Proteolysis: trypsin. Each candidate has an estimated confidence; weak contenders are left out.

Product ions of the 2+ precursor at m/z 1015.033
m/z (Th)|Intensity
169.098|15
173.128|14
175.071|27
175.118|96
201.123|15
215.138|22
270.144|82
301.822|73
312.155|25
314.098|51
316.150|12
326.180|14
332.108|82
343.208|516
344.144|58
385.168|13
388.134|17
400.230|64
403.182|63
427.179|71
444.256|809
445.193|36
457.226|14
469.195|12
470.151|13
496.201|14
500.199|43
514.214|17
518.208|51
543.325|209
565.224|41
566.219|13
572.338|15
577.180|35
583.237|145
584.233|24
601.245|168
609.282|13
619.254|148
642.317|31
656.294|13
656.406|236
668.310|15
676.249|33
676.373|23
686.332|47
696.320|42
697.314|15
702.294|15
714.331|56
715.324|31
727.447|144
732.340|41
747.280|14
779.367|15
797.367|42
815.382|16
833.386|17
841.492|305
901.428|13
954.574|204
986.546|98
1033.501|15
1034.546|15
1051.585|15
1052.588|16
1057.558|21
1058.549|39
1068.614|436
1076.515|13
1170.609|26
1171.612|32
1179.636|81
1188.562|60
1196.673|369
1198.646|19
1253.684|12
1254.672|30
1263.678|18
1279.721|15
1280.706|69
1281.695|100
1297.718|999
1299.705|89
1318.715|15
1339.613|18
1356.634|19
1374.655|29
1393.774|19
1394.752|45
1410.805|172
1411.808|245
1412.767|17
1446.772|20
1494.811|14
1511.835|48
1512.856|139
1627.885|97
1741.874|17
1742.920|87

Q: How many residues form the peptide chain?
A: The peptide is 19 residues long.

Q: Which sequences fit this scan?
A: SSIDDTITQNLNALVTPAR, 0.99

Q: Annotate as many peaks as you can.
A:
169.098: int(PA)
173.128: int(SI-CO)
175.071: b2
175.118: y1
201.123: int(SI)
215.138: int(TI)
270.144: b3-H2O
314.098: int(DDT-H2O)
316.150: int(SID)
326.180: y3-NH3
332.108: int(DDT)
343.208: y3
344.144: int(IDD)
385.168: b4-H2O
403.182: b4
444.256: y4
445.193: int(IDDT)
500.199: b5-H2O
518.208: b5
543.325: y5
601.245: b6-H2O
619.254: b6
656.406: y6
714.331: b7-H2O
727.447: y7
732.340: b7
815.382: b8-H2O
833.386: b8
841.492: y8
954.574: y9
1051.585: y10-NH3
1052.588: y10-NH3 isotope
1068.614: y10
1179.636: y11-NH3
1188.562: b11
1196.673: y11
1279.721: y12-H2O
1280.706: y12-NH3
1297.718: y12
1356.634: b13-NH3
1393.774: y13-NH3
1410.805: y13
1411.808: y13 isotope
1494.811: y14-NH3

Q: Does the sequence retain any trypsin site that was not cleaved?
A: The peptide contains none.

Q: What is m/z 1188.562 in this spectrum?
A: m/z 1188.562 is labelled b11, which refers to the first 11 residues (SSIDDTITQNL), charge 1+.

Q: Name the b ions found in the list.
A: b2, b4, b5, b6, b7, b8 and b11.